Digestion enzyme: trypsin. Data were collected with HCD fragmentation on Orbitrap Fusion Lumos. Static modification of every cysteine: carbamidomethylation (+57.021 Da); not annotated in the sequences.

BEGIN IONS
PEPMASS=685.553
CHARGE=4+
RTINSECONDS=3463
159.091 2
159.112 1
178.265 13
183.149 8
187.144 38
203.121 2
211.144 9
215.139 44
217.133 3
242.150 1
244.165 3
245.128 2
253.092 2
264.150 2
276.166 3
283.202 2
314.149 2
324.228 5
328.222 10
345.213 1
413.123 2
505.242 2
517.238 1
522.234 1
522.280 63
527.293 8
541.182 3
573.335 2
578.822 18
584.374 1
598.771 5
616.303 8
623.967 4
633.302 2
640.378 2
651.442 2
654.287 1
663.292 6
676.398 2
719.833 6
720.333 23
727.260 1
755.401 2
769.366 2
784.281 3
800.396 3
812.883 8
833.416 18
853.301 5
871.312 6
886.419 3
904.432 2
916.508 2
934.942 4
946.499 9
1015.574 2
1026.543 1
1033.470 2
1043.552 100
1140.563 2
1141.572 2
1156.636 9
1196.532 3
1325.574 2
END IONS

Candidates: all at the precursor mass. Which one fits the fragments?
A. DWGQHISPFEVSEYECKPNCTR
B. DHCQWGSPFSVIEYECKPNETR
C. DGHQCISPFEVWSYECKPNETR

The answer is B, DHCQWGSPFSVIEYECKPNETR.

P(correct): 99%
Ion assignments: immonium W (159.091), b2 (253.092), y2 (276.166), b3 (413.123), y8++ (517.238), b4 (541.182), y9++ (598.771), y5 (616.303), y10-H2O++ (654.287), y10++ (663.292), y11++ (719.833), b5 (727.260), y12++ (769.366), b6 (784.281), y13++ (812.883), b7-H2O (853.301), b7 (871.312), y14++ (886.419), y7 (904.432), y15++ (934.942), y8 (1033.470), y9 (1196.532), y10 (1325.574)
Probably co-isolated: TIIPLISQCTPK (2+), giving b2 (215.139), y2 (244.165), b3 (328.222), y3 (345.213), y4 (505.242), y5 (633.302), b6 (651.442), y6 (720.333), y7 (833.416), y8 (946.499), y9 (1043.552), y10 (1156.636)